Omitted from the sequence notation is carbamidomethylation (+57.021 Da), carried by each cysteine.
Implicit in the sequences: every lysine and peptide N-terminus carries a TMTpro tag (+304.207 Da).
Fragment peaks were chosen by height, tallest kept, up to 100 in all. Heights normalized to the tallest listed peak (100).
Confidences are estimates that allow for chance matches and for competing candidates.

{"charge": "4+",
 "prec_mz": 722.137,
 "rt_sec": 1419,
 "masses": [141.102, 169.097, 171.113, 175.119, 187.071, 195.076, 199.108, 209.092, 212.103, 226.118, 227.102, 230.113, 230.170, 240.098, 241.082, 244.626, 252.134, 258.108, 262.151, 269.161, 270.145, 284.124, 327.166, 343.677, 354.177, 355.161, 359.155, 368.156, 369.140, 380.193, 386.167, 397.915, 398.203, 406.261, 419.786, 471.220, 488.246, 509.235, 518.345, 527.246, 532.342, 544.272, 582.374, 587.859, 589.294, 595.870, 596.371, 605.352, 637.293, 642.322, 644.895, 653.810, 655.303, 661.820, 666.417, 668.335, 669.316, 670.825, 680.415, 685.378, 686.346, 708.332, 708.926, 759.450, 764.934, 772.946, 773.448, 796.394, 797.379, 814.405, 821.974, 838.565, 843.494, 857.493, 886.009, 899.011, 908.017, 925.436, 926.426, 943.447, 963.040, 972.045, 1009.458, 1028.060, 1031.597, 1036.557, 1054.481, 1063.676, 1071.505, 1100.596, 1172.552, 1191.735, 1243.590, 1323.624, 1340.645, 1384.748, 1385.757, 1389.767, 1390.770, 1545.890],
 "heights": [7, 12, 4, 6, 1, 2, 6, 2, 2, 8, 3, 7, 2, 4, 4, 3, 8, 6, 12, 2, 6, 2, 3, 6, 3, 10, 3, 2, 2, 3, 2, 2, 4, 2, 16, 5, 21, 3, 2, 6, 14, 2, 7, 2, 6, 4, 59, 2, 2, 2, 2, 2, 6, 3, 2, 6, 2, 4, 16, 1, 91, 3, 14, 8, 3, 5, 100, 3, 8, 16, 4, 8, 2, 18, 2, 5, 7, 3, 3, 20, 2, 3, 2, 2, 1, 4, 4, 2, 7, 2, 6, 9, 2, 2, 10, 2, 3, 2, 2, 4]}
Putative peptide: TKPQQPAGEPATQEQPTPESR
Confidence in the match: almost certain
Calculated monoisotopic mass: 2884.5176 Da; Cleavages seen: 18 of 20; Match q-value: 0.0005; From protein: Rabphilin-3A (Rph3a, P47708); Residues: 172-192; Taxon: Mus musculus; Neutral mass: 2884.519 Da; Residues the ladder does not order: P3-Q4, P18-E19
Identified fragments: int(PA-CO) at 141.10, int(PA) at 169.10, int(PT-CO) at 171.11, y1+ at 175.12, int(GE) at 187.07, int(PT) at 199.11, int(EP-H2O) at 209.09, int(TQ-H2O) at 212.10, int(PQ) at 226.12, int(EP) at 227.10, int(TQ) at 230.11, int(QE-H2O) at 240.10, y4++ at 244.63, int(PAT-H2O) at 252.13, int(QE) at 258.11, y2+ at 262.15, int(PAT) at 270.15, int(GEP) at 284.12, int(QPT) at 327.17, y6++ at 343.68, int(PQQ) at 354.18, int(EQP) at 355.16, int(TQE) at 359.16, int(QEQ-H2O) at 368.16, int(QEQ) at 386.17, int(PATQ) at 398.20, b1+ at 406.26, b2++ at 419.79, y4-NH3+ at 471.22, y4+ at 488.25, y9-H2O++ at 527.25, b4++ at 532.34, b5-NH3++ at 587.86, y5+ at 589.29, b5++ at 596.37, b6++ at 644.90, int(PATQEQ) at 655.30, y12-H2O++ at 661.82, y6-H2O+ at 668.34, y6-NH3+ at 669.32, y12++ at 670.83, b7++ at 680.42, y6+ at 686.35, b8++ at 708.93, b9-NH3++ at 764.93, b9++ at 773.45, y7-H2O+ at 796.39, y7-NH3+ at 797.38, y7+ at 814.41, b10++ at 821.97, b2+ at 838.57, b11++ at 857.49, b12-H2O++ at 899.01, b12++ at 908.02, y8-H2O+ at 925.44, y8-NH3+ at 926.43, y8+ at 943.45, b13-H2O++ at 963.04, b13++ at 972.05, b14-NH3++ at 1028.06, b14++ at 1036.56, y9-NH3+ at 1054.48, b4+ at 1063.68, y9+ at 1071.51, b15++ at 1100.60, y10+ at 1172.55, b5+ at 1191.74, y11+ at 1243.59, y12-NH3+ at 1323.62, y12+ at 1340.65, b9+ at 1545.89

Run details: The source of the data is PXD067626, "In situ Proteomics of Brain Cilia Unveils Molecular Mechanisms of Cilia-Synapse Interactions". The sample was sourced from Mus musculus. The sample: extract: streptavidin-enriched biotinylated proteins; fraction: fraction 4. Peptides were generated by digestion with trypsin. Fragmentation method: HCD.